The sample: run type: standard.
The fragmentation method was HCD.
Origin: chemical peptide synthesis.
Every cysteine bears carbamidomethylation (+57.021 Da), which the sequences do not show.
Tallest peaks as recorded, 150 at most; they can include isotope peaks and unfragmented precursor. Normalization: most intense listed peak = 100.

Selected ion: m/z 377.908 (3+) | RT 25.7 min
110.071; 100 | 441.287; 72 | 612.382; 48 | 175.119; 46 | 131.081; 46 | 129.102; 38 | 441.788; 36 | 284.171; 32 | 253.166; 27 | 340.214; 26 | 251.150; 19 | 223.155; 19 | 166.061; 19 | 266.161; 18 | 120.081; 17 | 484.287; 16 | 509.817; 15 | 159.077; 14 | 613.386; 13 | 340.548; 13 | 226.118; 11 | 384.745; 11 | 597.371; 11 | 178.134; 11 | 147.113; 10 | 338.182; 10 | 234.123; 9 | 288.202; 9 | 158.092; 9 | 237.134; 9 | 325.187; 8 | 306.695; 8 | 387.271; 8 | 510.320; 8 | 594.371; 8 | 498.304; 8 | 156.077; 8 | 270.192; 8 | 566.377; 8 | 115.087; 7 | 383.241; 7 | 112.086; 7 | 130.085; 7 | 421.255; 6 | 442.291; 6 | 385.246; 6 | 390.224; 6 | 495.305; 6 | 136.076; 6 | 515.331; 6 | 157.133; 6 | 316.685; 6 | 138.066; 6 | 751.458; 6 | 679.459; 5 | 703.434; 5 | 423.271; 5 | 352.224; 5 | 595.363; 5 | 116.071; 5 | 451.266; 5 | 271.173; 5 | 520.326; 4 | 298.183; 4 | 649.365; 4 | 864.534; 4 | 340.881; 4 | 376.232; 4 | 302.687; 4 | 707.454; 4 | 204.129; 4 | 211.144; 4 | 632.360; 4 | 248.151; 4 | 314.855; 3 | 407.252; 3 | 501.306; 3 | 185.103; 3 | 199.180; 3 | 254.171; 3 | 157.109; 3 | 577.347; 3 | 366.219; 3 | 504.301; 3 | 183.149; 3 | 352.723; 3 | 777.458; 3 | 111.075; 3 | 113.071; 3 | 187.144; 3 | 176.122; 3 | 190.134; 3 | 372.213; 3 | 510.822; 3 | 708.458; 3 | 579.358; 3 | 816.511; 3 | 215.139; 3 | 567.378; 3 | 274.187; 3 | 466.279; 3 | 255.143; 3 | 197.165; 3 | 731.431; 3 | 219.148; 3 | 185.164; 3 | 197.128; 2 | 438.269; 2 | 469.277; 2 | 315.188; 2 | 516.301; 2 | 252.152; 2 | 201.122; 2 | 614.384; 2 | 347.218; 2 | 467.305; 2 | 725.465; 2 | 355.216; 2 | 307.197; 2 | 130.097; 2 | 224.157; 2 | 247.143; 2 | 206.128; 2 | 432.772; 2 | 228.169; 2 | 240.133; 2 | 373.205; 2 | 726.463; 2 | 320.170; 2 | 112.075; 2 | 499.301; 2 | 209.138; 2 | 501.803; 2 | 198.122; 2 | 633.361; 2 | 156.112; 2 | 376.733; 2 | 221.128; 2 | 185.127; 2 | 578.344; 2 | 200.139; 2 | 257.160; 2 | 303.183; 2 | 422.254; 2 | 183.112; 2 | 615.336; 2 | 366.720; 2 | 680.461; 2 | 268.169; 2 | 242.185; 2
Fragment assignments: 175.119 is y1, 288.202 is y2, 387.271 is y3, 515.331 is y4, 612.382 is y5, 306.695 is y5²⁺, 384.745 is y6²⁺, 441.287 is y7²⁺, 509.817 is y8²⁺, 340.214 is y8³⁺, 251.150 is b2, 157.109 is y1-H2O, 158.092 is y1-NH3, 270.192 is y2-H2O, 271.173 is y2-NH3, 498.304 is y4-NH3, 298.183 is y5-NH3²⁺, 751.458 is y6-NH3, 376.232 is y6-NH3²⁺, 864.534 is y7-NH3, 432.772 is y7-NH3²⁺, 501.306 is y8-NH3²⁺, 223.155 is a2, 198.122 is internal PQ-CO, 226.118 is internal PQ, 325.187 is internal PQV, 407.252 is internal HLR, 438.269 is internal PQVL, 495.305 is internal LRPQ, 504.301 is internal HLRP, 110.071 is immonium H, 112.086 is immonium R-NH3, 111.075 is immonium H isotope, 176.122 is y1 isotope, 224.157 is a2 isotope, 252.152 is b2 isotope, 307.197 is y5²⁺ isotope, 340.548 is y8³⁺ isotope, 340.881 is y8³⁺ 2nd isotope, 376.733 is y6-NH3²⁺ isotope, 385.246 is y6²⁺ isotope, 441.788 is y7²⁺ isotope, 442.291 is y7²⁺ 2nd isotope, 501.803 is y8-NH3²⁺ isotope, 510.320 is y8²⁺ isotope, 510.822 is y8²⁺ 2nd isotope, 613.386 is y5 isotope
Hits: {"IHLRPQVLR": "firm, 99%"}
PTMs: none; Monoisotopic mass: 1130.7036 Da; Backbone bonds with an ion: 8 of 8; Neutral mass: 1130.702 Da; Order not shown by the fragments: none